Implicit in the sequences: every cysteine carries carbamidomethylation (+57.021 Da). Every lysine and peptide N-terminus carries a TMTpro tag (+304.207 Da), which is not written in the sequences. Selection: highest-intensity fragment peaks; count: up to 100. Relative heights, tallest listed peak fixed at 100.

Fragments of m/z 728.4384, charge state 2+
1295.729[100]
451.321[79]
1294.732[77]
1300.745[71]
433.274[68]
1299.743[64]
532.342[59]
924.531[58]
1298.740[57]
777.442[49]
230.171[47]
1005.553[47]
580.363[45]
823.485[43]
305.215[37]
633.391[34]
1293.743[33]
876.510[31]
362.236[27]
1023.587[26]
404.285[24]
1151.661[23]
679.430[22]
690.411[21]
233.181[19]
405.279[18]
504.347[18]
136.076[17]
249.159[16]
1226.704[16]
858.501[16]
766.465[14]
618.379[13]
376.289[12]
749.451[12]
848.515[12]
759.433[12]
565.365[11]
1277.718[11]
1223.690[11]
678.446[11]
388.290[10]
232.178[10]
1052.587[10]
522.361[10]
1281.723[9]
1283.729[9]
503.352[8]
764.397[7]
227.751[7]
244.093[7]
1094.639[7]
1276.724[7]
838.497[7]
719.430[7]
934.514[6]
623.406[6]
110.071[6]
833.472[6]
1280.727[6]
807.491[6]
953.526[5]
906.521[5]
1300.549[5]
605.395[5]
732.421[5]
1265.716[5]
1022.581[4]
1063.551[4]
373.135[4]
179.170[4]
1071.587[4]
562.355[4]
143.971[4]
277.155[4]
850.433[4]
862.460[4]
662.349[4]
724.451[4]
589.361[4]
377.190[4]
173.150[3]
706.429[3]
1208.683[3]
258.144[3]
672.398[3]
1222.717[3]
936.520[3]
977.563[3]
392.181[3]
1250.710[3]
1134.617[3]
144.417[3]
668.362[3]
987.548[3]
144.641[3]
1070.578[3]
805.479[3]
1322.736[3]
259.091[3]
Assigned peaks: 258.144 int(VTG), 305.215 cleaved tag, 362.236 b1, 405.279 a2, 433.274 b2, 451.321 y1, 504.347 a3, 532.342 b3, 562.355 y2-H2O, 580.363 y2, 605.395 a4, 633.391 b4, 672.398 b5-H2O, 679.430 y3, 690.411 b5, 719.430 precursor-H2O^2+, 749.451 a6, 759.433 b6-H2O, 766.465 y4, 777.442 b6, 805.479 y5-H2O, 823.485 y5, 848.515 a7, 858.501 b7-H2O, 876.510 b7, 906.521 y6-H2O, 924.531 y6, 977.563 a8, 987.548 b8-H2O, 1005.553 b8, 1094.639 y8
Peptide call: GAVTGSVEK (very strong, 99%)
Molecular formula: C51[13C]14H112N12[15N]4O20
Precursor error: +2.2 ppm
Explained intensity: 46%
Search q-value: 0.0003
From protein: Perilipin-2 (PLIN2, Q99541)
Taxon: Homo sapiens
Observed mass: 1454.862 Da
Order not fixed by the main ion series: none

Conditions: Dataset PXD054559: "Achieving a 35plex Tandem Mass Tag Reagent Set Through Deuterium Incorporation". The sample analysed here came from Homo sapiens. Sample conditions: material: cells. Enzymatic digestion was performed using trypsin. Tandem mass spectra were obtained by HCD.